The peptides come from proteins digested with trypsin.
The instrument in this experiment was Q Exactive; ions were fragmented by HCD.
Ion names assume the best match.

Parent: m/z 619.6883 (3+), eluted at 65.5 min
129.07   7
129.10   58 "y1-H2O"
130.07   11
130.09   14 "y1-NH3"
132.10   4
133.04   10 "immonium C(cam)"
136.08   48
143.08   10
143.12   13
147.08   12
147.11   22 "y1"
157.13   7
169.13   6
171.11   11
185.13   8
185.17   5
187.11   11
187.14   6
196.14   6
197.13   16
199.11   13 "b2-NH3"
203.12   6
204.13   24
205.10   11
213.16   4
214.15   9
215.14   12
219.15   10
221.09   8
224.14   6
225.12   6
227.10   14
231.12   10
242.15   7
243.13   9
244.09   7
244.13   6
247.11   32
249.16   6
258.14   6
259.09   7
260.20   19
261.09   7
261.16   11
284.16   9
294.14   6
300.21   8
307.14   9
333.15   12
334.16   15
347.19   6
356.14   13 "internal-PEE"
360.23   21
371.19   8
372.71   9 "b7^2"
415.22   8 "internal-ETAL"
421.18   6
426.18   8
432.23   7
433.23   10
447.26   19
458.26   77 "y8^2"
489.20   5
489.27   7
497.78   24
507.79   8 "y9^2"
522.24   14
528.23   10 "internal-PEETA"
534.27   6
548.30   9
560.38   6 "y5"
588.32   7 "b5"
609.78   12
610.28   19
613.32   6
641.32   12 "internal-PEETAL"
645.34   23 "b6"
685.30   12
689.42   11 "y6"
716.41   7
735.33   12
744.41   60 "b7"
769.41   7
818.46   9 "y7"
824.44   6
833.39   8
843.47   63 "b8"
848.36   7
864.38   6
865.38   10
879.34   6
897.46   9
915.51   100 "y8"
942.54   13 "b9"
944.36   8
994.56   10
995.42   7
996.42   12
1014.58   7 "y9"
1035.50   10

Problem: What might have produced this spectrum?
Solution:
* KSC[Carbamidomethyl]IVGVVVPEETALKK 98%

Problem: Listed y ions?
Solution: y1, y5, y6, y7, y8 and y9.

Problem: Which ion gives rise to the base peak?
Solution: It is y8 at m/z 915.51: the last 8 residues (PEETALKK), charge 1+.